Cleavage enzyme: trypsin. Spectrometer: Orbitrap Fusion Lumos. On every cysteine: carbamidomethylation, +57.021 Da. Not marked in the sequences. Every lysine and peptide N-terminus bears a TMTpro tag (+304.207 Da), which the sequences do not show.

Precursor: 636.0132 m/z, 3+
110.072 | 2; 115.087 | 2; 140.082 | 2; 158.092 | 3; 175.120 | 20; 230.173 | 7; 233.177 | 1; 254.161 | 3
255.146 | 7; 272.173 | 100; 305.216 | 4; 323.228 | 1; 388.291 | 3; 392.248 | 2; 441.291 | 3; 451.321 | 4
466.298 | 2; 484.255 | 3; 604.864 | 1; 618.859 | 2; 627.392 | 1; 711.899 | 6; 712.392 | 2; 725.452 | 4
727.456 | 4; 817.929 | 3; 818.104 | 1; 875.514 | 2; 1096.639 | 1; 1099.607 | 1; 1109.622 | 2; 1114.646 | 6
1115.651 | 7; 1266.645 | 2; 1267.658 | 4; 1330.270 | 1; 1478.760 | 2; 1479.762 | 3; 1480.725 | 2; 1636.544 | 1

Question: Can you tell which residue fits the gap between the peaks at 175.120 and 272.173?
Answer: Taking the difference yields 97.053, in agreement with proline (P), residue mass 97.053.

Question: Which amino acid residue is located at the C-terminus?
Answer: Residue: arginine (R).

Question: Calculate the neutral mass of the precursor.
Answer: 1905.018 Da, found by subtracting 1.00728 from the m/z and multiplying the difference by 3.

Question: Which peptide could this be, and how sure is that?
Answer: SGKPEEADPDPR (0.99)

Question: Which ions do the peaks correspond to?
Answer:
| m/z | ion |
|---|---|
| 175.120 | y1 |
| 272.173 | y2 |
| 484.255 | y4 |
| 392.248 | b1 |
| 441.291 | b3++ |
| 618.859 | b6++ |
| 711.899 | b8++ |
| 817.929 | b10++ |
| 158.092 | y1-NH3 |
| 254.161 | y2-H2O |
| 255.146 | y2-NH3 |
| 305.216 | cleaved tag |

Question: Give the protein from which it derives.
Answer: Replication termination factor 2 (Rtf2, Q99K95), residues 226 to 237.

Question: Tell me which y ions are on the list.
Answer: y1, y2 and y4.